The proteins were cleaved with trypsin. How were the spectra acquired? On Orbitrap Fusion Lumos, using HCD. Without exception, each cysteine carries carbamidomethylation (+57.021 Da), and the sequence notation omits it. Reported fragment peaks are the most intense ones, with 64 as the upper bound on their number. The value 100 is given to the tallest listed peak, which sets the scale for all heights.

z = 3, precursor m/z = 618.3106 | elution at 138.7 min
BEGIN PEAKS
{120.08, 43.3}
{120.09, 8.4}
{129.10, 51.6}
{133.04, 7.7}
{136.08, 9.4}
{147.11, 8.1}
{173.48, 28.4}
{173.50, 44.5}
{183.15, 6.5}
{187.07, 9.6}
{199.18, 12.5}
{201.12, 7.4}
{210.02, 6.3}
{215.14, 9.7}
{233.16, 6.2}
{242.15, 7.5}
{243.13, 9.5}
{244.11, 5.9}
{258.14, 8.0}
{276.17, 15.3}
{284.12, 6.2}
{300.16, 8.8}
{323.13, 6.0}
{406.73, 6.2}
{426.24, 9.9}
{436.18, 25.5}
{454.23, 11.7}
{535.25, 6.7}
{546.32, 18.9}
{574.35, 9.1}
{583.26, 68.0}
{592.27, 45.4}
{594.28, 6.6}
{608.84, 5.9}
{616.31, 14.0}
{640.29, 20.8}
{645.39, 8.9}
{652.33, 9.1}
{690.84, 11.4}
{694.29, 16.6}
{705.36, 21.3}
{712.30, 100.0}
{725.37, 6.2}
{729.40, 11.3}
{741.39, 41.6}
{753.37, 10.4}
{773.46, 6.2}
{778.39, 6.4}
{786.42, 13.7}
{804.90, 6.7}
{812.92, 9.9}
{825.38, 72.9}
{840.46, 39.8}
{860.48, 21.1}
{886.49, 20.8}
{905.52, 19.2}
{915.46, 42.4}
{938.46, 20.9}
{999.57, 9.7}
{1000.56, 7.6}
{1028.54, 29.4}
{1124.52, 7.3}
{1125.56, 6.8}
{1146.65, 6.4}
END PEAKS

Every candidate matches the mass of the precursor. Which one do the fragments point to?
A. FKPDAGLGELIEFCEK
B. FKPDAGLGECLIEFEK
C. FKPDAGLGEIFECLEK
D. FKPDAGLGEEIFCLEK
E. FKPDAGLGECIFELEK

A = FKPDAGLGELIEFCEK. Tally of matched b and y ions: 13 for A, 8 for B, 10 for C, 8 for D and 8 for E.

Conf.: 99%
Fragment ions:
  712.30 y(5)
  825.38 y(6)
  583.26 y(4)
  129.10 y(1)-H2O
  120.08 immonium F
  915.46 b(9)
  1028.54 b(10)
  436.18 y(3)
  938.46 y(7)
  694.29 y(5)-H2O
  276.17 b(2)
  616.31 b(6)
  786.42 b(8)
  454.23 int PDAGL
  729.40 b(7)
  215.14 int EL-CO
  187.07 int DA
  243.13 int EL
  300.16 int LGE
  147.11 y(1)
  258.14 y(2)-H2O
  133.04 immonium C(cam)
  242.15 int AGL
  1124.52 y(9)
  284.12 int PDA